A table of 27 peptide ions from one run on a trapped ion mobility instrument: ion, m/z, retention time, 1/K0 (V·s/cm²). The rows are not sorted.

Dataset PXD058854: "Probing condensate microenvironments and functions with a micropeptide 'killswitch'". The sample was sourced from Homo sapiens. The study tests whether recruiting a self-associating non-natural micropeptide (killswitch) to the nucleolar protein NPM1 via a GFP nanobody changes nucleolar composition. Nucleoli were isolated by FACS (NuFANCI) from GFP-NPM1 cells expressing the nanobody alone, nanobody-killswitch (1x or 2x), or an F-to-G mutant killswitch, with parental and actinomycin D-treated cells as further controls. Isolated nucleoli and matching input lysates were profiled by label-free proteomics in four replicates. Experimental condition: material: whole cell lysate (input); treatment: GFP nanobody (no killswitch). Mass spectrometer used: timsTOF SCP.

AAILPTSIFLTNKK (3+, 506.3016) RT 44.5 min; 1/K0 = 0.847
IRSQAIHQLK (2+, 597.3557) RT 12.5 min; 1/K0 = 0.923
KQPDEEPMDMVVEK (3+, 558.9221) RT 28.1 min; 1/K0 = 0.796
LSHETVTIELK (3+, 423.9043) RT 27.3 min; 1/K0 = 0.762
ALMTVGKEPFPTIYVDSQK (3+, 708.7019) RT 43.3 min; 1/K0 = 0.993
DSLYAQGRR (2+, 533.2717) RT 12.3 min; 1/K0 = 0.879
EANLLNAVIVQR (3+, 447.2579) RT 43.0 min; 1/K0 = 0.759
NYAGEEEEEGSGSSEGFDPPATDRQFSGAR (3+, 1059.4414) RT 28.1 min; 1/K0 = 1.023
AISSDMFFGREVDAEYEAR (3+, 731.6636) RT 40.8 min; 1/K0 = 0.980
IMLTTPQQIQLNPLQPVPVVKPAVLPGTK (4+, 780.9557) RT 54.1 min; 1/K0 = 1.019
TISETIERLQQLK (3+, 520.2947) RT 39.3 min; 1/K0 = 0.828
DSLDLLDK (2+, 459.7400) RT 27.4 min; 1/K0 = 0.805
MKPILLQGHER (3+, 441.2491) RT 20.3 min; 1/K0 = 0.780
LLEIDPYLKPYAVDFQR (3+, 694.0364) RT 49.2 min; 1/K0 = 0.955
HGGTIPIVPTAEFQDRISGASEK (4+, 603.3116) RT 38.2 min; 1/K0 = 0.928
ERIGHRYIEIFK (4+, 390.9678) RT 26.6 min; 1/K0 = 0.726
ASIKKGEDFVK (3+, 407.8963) RT 13.9 min; 1/K0 = 0.770
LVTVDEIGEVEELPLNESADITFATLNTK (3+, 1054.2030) RT 61.0 min; 1/K0 = 1.213
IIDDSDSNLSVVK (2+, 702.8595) RT 28.4 min; 1/K0 = 0.993
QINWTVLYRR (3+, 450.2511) RT 37.8 min; 1/K0 = 0.747
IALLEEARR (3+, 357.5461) RT 25.8 min; 1/K0 = 0.700
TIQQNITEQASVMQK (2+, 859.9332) RT 29.8 min; 1/K0 = 1.088
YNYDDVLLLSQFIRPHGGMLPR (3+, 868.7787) RT 56.4 min; 1/K0 = 1.048
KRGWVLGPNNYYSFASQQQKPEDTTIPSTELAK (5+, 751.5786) RT 39.0 min; 1/K0 = 0.996
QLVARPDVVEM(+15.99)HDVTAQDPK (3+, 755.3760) RT 29.6 min; 1/K0 = 1.001
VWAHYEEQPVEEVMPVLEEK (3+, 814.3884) RT 44.3 min; 1/K0 = 0.945
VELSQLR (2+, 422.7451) RT 23.6 min; 1/K0 = 0.776